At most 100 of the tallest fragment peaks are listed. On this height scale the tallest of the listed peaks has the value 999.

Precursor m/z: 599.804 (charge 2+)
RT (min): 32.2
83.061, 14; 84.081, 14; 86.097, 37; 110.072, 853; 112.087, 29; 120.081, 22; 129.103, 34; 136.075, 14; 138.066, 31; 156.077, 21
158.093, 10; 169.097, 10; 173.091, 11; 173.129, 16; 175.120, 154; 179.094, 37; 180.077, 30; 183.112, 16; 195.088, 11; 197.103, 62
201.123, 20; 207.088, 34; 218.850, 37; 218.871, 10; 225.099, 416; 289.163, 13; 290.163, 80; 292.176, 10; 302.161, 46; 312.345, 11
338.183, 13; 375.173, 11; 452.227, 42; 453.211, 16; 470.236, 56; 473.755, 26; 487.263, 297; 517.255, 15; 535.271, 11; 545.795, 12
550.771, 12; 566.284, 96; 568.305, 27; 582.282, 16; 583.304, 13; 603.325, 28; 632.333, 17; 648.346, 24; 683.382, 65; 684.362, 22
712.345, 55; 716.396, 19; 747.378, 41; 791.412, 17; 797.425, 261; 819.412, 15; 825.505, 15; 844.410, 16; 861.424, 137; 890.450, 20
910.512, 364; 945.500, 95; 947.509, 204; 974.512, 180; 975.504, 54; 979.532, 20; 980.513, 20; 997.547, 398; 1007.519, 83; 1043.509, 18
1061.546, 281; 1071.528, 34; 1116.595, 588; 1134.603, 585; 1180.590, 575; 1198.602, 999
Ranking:
- HSINM(ox)LPTNR - 99%
Elemental formula: C49H83N17O16S; Theoretical neutral mass: 1197.5924 Da; Matched intensity: 60%; Backbone bonds with an ion: 7 of 9; Protein match: E3 ubiquitin-protein ligase RNF146 (RNF146, Q9NTX7); Organism: Homo sapiens
Annotation:
L/I immonium: 86.097
H immonium: 110.072
R-NH3 immonium: 112.087
y1-NH3: 158.093
y1: 175.120
a2: 197.103
b2-H2O: 207.088
b2: 225.099
y2: 289.163
b3: 338.183
internal-INM(ox): 375.173
b4: 452.227
y4-NH3: 470.236
y4: 487.263
b6-CH4SO: 648.346
y6-CH4SO: 683.382
b6: 712.345
y6: 747.378
y7-CH4SO: 797.425
y7: 861.424
y8-CH4SO: 910.512
y8: 974.512
y9-CH4SO: 997.547
y9: 1061.546
precursor: 1198.602

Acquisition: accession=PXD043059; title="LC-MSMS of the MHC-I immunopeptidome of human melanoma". Source organism: Homo sapiens. The sample: extract: MHC class I immunoprecipitated peptides. Digestion enzyme: none used. The experiment used orbitrap as its mass spectrometer.